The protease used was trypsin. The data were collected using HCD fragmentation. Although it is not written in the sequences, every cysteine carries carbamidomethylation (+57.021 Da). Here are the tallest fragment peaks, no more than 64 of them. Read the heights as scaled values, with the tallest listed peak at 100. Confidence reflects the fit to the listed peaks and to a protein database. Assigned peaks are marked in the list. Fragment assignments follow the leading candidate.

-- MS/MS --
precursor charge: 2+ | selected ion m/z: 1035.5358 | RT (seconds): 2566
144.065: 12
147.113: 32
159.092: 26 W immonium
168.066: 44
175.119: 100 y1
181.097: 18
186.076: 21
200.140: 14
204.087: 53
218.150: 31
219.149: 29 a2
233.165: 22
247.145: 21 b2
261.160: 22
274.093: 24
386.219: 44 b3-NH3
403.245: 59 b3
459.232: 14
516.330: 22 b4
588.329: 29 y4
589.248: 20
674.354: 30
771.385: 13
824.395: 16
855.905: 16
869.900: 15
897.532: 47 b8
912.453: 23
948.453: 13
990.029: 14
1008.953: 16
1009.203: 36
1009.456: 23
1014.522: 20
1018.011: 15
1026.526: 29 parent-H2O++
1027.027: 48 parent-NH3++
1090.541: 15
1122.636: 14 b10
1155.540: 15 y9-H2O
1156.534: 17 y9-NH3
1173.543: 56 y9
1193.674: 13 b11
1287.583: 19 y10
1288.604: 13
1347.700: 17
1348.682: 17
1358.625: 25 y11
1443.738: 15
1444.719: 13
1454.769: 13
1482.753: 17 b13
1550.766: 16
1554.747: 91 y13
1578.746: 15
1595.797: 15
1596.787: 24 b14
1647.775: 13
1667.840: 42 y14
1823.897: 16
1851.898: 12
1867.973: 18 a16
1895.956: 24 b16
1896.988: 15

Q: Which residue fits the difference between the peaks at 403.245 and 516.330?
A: Delta = 113.085; match: leucine or isoleucine (L/I) (residue mass 113.084).

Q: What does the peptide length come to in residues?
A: Peptide length = 17 residues.

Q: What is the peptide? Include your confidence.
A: FVRLPVANPQACENWLR
Estimated probability: 99%

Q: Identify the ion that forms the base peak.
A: That peak, m/z 175.119, is y1: the last residue (R), charge 1+.

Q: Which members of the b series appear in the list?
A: b2, b3, b4, b8, b10, b11, b13, b14 and b16.

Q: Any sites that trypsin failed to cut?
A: No cut occurred after R3, so the count is 1.